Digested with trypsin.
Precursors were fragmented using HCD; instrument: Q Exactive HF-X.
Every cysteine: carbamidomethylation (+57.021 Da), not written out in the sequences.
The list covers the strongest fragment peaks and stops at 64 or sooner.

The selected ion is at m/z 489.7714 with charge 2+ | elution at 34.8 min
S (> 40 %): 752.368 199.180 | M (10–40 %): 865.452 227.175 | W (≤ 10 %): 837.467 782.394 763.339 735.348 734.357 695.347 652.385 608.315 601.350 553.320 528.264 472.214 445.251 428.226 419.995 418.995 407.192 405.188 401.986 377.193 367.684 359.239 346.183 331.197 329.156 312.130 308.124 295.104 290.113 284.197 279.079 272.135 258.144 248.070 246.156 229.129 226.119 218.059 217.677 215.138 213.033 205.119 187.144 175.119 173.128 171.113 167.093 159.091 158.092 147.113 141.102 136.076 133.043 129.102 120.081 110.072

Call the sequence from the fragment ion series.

The precursor appears at m/z 489.7714 with charge 2+; its neutral mass is 977.528 Da.

In the y series, reading runs from the C-terminus and begins at water plus a proton (19.018):
y1 175.119: +156.101 = R
y3 346.183: +171.064 = possibly G + N (order not shown)
y4 445.251: +99.068 = V
y5 608.315: +163.064 = Y
y6 695.347: +87.032 = S
y7 752.368: +57.021 = G
y8 865.452: +113.084 = L/I
From the end of the y ladder to the whole peptide (MH+): 113.08 = L/I

Starting from a proton (1.007), the b series reads from the N-terminus:
b2 227.175: +226.168 = maybe L/I + L/I
b3 284.197: +57.022 = G

Reading, N- to C-terminus: LLGSYV{171.064}R (unresolved stretches are given as masses). Any L could be I.

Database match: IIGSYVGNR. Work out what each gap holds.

171.064: GN, 171.064 by calculation
Total: 977.529 Da calculated, 977.528 Da from the precursor.

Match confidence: 0.99
Peak identities: 136.076: imm(Y); 158.092: y1-NH3; 171.113: internal-IG; 175.119: y1; 199.180: a2; 227.175: b2; 258.144: internal-IGS; 272.135: y2-NH3; 284.197: b3; 290.113: internal-GSY-H2O; 308.124: internal-GSY; 329.156: y3-NH3; 346.183: y3; 367.684: y7-H2O++; 407.192: internal-GSYV; 428.226: y4-NH3; 445.251: y4; 608.315: y5; 695.347: y6; 734.357: y7-H2O; 735.348: y7-NH3; 752.368: y7; 865.452: y8